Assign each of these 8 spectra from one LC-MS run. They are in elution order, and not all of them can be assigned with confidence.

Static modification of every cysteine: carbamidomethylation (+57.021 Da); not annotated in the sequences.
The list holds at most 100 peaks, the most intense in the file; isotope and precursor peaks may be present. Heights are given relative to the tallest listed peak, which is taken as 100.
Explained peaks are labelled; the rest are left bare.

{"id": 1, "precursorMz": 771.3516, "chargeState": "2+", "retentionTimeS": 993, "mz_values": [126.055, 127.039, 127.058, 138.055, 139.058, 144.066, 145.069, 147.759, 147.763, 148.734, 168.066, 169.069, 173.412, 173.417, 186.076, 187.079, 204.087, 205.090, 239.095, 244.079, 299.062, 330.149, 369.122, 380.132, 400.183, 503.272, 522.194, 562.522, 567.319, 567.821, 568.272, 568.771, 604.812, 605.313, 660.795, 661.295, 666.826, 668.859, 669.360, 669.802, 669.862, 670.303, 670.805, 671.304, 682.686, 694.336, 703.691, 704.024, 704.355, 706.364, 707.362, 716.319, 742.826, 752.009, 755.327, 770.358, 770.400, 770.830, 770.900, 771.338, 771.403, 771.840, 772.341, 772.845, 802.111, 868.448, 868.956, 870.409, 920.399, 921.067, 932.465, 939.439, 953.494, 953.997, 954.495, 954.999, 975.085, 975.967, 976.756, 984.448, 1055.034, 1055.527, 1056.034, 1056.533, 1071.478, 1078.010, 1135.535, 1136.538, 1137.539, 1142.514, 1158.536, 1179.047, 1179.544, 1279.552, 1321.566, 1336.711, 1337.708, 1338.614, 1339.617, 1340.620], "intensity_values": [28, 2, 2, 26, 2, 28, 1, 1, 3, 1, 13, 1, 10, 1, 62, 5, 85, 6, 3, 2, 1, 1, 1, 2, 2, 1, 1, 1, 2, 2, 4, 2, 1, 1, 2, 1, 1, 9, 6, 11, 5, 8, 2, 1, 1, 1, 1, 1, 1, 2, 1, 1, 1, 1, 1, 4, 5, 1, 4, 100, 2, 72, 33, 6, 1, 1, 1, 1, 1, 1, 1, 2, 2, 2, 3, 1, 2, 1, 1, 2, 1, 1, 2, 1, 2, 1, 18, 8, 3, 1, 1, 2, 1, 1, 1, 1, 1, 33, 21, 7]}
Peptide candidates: no reliable match

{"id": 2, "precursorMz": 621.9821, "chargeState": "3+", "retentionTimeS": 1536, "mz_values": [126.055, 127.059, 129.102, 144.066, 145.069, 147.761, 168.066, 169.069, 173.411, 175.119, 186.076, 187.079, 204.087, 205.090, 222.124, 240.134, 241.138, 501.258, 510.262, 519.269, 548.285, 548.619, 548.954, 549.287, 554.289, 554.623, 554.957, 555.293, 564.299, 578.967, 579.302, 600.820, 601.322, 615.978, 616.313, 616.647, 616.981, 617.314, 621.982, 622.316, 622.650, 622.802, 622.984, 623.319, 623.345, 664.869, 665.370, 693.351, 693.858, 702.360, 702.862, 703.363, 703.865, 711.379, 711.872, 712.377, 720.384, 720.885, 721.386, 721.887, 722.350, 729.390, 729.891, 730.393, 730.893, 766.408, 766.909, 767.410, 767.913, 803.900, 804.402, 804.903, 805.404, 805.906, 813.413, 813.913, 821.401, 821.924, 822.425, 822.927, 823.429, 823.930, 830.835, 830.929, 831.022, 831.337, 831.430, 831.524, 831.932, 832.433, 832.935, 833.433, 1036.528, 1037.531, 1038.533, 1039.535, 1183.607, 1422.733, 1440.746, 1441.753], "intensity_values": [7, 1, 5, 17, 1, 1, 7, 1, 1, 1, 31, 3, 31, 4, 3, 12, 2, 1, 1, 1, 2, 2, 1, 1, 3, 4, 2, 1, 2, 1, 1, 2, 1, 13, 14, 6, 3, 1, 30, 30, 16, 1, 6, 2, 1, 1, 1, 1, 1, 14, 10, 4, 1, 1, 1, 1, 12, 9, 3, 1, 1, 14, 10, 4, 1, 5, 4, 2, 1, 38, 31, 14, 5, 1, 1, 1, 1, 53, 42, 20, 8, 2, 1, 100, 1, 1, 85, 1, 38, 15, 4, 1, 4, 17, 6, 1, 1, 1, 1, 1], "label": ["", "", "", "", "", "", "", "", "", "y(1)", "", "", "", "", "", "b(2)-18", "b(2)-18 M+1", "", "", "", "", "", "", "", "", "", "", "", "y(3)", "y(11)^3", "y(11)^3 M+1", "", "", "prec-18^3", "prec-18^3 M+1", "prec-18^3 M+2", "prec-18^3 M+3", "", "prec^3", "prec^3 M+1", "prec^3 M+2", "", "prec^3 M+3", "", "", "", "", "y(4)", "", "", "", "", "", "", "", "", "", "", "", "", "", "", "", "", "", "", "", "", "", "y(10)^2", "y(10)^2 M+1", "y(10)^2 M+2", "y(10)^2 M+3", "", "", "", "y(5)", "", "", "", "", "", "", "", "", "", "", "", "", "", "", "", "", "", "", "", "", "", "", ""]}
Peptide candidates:
1. EKPT(hexnac)REVQEVS(hexnac)R	outside chance, 35%

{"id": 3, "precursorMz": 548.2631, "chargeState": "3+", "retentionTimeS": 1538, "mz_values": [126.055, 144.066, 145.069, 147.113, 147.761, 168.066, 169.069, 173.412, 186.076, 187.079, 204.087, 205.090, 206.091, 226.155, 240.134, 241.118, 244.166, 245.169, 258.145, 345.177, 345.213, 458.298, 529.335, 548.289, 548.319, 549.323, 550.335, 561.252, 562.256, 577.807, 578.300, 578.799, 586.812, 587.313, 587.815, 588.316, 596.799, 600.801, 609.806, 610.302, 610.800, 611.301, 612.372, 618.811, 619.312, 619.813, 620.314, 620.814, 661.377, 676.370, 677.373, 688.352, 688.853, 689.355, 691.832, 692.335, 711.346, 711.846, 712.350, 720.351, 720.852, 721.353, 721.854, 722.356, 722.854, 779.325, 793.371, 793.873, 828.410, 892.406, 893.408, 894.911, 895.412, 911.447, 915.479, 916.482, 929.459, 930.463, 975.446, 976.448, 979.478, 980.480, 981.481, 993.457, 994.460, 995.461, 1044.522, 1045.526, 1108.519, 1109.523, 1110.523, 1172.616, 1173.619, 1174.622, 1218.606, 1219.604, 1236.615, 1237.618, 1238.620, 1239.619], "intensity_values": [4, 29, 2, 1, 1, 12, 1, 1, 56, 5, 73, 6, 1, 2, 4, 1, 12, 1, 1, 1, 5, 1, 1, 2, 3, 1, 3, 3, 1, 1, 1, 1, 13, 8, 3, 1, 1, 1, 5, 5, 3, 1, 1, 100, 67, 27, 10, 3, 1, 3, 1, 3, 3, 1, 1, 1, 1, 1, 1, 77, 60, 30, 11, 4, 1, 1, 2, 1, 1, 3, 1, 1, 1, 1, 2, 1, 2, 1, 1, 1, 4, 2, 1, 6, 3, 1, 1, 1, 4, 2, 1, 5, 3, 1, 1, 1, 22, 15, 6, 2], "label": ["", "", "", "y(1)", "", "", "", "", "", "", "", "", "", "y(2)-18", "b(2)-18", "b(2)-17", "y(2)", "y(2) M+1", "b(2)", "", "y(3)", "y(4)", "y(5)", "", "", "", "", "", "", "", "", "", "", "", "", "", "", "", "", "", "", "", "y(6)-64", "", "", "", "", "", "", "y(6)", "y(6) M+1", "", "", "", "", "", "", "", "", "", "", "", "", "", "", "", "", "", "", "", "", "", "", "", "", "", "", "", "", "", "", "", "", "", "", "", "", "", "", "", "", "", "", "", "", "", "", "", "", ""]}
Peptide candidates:
1. KES(hexnac)T(hexnac)DM(ox)AITPK	uncertain, 40%

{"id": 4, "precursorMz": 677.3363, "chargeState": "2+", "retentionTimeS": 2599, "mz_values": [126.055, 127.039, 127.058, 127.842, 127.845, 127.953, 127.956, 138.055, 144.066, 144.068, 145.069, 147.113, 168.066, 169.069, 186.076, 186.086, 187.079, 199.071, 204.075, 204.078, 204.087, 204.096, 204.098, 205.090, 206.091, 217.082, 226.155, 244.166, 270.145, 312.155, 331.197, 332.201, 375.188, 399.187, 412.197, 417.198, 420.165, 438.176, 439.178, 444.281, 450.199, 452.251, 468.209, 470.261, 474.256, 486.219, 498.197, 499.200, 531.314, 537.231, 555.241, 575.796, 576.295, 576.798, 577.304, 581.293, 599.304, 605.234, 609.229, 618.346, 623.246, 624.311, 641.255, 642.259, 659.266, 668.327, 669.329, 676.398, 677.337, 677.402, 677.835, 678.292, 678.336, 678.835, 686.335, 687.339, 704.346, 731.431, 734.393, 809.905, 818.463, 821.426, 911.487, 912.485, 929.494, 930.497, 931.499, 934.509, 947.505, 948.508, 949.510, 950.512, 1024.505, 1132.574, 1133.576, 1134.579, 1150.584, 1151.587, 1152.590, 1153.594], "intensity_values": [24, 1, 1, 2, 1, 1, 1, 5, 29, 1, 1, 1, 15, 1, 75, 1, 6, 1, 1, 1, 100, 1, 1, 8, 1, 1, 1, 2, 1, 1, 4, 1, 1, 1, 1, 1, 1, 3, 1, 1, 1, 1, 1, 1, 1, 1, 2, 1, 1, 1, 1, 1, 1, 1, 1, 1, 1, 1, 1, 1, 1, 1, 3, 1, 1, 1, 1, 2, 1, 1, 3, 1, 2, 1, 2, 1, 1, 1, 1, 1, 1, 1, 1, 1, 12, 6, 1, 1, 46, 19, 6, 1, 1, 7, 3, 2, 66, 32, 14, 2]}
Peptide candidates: not identified

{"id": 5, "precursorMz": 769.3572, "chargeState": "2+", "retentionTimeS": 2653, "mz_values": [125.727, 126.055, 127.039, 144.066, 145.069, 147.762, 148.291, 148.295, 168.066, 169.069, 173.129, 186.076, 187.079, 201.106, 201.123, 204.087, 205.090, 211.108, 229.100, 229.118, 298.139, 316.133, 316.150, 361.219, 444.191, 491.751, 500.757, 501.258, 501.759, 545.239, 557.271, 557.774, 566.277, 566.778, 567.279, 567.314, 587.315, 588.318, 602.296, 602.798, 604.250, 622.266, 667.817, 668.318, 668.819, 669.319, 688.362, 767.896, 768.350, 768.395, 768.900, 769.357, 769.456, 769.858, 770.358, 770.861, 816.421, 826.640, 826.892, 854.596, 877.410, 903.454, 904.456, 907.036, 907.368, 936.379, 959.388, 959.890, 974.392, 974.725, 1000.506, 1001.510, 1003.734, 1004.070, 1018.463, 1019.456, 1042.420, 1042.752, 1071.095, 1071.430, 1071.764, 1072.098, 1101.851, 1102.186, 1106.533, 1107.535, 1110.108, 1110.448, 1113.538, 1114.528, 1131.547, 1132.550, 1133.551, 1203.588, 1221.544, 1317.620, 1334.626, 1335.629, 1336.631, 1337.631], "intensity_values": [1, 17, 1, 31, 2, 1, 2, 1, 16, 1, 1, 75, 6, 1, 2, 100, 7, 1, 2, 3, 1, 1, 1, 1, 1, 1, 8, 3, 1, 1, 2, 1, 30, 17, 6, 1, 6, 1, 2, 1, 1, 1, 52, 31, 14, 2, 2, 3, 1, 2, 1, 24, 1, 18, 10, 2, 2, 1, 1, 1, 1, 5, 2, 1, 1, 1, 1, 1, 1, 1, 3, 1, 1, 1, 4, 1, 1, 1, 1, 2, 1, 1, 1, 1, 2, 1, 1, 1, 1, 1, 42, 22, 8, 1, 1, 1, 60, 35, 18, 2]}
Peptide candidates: not identified

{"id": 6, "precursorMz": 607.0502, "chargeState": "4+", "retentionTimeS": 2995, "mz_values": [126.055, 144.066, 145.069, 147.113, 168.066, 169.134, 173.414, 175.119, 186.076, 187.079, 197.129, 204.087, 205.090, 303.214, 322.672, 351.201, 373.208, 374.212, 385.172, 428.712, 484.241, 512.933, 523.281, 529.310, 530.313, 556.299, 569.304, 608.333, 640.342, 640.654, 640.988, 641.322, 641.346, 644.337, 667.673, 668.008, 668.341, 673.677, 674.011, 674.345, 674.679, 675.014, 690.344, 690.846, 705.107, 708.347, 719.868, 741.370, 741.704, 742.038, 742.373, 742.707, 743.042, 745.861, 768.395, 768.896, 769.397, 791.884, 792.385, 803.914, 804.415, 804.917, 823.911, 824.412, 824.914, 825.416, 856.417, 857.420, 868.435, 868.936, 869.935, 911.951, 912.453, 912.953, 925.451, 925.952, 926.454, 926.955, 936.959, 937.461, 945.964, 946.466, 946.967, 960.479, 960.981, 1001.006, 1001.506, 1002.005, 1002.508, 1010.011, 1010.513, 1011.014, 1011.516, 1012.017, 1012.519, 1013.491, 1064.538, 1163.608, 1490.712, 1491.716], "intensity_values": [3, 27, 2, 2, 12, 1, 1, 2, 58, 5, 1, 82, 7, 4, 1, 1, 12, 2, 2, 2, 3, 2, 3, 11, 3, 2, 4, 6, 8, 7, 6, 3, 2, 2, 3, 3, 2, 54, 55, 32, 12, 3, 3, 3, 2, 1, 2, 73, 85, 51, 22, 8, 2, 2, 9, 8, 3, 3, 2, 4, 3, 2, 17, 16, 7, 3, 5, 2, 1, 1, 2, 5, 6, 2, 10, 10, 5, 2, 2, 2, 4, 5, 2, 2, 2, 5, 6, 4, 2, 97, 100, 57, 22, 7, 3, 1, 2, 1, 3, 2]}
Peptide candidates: unassigned

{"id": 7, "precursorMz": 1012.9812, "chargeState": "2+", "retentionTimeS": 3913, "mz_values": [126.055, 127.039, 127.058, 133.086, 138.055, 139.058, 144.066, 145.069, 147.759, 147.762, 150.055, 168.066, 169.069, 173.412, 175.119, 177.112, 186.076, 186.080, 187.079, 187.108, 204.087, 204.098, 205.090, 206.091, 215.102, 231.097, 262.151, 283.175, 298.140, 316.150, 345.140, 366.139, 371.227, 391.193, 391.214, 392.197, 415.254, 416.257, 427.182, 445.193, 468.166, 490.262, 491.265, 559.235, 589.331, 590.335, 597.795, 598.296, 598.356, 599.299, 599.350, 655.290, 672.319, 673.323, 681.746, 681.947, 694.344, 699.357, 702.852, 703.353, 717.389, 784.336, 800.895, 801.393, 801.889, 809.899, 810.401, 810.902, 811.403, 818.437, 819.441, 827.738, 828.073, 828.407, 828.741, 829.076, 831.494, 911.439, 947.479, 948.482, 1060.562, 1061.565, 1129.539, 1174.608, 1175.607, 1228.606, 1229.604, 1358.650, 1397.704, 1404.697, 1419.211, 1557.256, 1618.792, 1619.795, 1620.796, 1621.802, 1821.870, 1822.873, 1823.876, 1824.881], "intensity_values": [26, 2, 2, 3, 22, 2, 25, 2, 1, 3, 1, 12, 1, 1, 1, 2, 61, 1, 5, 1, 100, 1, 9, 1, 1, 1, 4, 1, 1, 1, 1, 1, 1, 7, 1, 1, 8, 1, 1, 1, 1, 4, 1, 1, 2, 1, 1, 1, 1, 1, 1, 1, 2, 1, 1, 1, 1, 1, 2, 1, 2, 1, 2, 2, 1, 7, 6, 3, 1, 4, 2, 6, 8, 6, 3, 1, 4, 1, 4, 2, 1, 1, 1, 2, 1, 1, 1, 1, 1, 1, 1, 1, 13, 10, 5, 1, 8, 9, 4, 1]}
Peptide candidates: unknown

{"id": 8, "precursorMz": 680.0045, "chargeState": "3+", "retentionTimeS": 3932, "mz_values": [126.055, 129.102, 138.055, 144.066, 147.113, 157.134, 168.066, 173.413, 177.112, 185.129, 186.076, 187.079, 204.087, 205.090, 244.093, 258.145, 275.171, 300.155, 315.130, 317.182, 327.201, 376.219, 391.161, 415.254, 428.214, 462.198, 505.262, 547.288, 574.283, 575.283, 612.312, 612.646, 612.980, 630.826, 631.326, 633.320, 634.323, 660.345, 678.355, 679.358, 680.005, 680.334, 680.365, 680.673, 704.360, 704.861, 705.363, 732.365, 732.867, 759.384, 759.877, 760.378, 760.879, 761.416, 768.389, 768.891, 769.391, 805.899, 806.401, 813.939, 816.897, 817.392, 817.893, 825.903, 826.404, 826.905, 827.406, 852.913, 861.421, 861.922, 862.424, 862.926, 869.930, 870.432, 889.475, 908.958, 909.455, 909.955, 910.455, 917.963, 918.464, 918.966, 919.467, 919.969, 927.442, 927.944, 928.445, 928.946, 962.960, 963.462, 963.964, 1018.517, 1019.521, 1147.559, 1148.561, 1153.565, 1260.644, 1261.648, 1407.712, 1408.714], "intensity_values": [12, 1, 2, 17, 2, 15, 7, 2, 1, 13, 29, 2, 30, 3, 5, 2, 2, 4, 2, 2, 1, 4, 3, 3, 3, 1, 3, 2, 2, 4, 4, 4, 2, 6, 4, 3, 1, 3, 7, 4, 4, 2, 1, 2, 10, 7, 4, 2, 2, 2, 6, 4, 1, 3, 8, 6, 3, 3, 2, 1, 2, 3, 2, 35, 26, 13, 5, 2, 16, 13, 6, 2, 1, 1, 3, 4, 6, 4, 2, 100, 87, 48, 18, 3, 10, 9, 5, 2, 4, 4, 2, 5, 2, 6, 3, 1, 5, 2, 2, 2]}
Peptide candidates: unidentified

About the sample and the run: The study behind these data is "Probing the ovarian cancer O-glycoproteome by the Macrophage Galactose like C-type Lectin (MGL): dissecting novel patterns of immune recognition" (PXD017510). Biological source: Homo sapiens. The study probes the ovarian cancer O-glycoproteome for Tn-carrying glycopeptides that bind the dendritic cell lectin MGL, using lectin weak affinity chromatography with MGL or VVA on glycoengineered ovarian cancer cells (COSMC knockout SimpleCells) and tumor tissues. These runs are VVA-enriched glycopeptides from total cell lysate or secretome of two ovarian cancer cell lines. Cell lysate or neuraminidase-treated conditioned medium digested with trypsin, C18 cleanup, neuraminidase, VVA lectin weak affinity chromatography enrichment of Tn glycopeptides, StageTip desalting; nanoLC Orbitrap Fusion with top-5 HCD and ETD fragmentation. The sample: strain: OVCAR-3; material: total cell lysate; genotype: COSMC knockout (SimpleCell); medium: RPMI 1640 with 10% fetal calf serum; health: ovarian cancer; extract: VVA lectin weak affinity chromatography Tn-glycopeptide enrichment. The digest was prepared with trypsin. For these measurements the instrument was Orbitrap Fusion and fragmentation was done by HCD.